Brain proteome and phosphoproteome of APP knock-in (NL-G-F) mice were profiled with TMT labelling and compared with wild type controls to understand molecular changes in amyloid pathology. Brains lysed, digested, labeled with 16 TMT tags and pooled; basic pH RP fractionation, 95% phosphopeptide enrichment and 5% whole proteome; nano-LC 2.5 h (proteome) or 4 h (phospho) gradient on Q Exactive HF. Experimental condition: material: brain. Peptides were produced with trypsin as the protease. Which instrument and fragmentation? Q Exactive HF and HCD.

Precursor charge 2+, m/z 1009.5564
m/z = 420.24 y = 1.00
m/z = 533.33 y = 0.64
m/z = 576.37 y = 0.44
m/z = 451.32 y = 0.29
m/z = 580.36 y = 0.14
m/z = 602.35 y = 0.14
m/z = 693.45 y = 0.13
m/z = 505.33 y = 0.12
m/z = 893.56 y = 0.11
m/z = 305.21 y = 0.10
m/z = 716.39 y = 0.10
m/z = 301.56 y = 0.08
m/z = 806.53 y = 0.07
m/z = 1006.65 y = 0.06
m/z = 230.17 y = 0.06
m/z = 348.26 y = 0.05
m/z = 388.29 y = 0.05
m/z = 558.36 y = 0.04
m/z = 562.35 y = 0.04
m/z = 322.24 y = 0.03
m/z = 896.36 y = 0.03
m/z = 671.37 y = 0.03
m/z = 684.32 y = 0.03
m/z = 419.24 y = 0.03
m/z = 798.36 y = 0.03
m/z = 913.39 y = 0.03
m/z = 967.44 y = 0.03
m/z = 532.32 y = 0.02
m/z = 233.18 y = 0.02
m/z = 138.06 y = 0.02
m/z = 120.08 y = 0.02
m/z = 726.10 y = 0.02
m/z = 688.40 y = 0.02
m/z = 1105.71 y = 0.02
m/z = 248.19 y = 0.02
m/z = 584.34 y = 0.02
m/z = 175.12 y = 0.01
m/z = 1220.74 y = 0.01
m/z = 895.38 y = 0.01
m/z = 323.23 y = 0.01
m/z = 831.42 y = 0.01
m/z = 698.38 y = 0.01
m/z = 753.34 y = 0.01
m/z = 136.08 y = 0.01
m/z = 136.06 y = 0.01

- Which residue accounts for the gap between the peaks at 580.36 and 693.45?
  Observed difference: 113.09. Matching residue: leucine or isoleucine (L/I). Residue mass: 113.08.

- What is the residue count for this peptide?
  Residue count: 12.

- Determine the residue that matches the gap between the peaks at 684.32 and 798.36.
  The interval measures 114.04 and matches asparagine (N), residue mass 114.04.

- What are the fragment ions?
    451.32 y1
  580.36 y2
  693.45 y3
  806.53 y4
  893.56 y5
  1006.65 y6
  1105.71 y7
  1220.74 y8
  420.24 b1
  533.33 b2
  684.32 b3
  798.36 b4
  913.39 b5
  562.35 y2-H2O
  895.38 b5-H2O
  896.36 b5-NH3
  505.33 a2
  305.21 intact tag

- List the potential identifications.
  (tmtpro)-DIC(triox)NDVLSLLEK(tmtpro) (highly likely)